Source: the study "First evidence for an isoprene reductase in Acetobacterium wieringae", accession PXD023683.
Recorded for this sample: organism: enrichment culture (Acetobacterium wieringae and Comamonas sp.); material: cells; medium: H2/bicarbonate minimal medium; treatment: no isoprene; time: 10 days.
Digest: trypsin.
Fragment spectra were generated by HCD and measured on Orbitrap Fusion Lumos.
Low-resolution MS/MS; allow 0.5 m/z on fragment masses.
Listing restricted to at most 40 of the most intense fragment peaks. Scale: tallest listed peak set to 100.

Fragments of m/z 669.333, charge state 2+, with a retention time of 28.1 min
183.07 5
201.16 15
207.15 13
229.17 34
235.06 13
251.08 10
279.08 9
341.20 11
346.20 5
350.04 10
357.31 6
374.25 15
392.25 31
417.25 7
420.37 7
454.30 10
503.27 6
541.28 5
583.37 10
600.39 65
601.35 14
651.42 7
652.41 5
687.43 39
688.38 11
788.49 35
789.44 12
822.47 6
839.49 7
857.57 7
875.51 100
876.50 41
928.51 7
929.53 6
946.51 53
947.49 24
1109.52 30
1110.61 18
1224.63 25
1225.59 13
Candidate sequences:
#1 IDYASTSPENLK (confident, 99%)
Explained intensity: 83%
Bond coverage: 8 of 11
Measured neutral mass: 1336.651 Da
Order taken from the database: E9-K12
Fragment assignments:
- y4+, 503.27
- y5+, 600.39
- y6+, 687.43
- y7+, 788.49
- y8+, 875.51
- y9+, 946.51
- y10+, 1109.52
- y11+, 1224.63
- b2+, 229.17
- b3+, 392.25
- b6+, 651.42
- y3-NH3+, 357.31
- y5-NH3+, 583.37
- y8-H2O+, 857.57
- y9-H2O+, 928.51
- a2+, 201.16
- y3+ or b3-H2O+, 374.25
- y5+ iso1, 601.35
- y6+ iso1, 688.38
- y7+ iso1, 789.44
- y8+ iso1, 876.50
- y9+ iso1, 947.49
- y10+ iso1, 1110.61
- y11+ iso1, 1225.59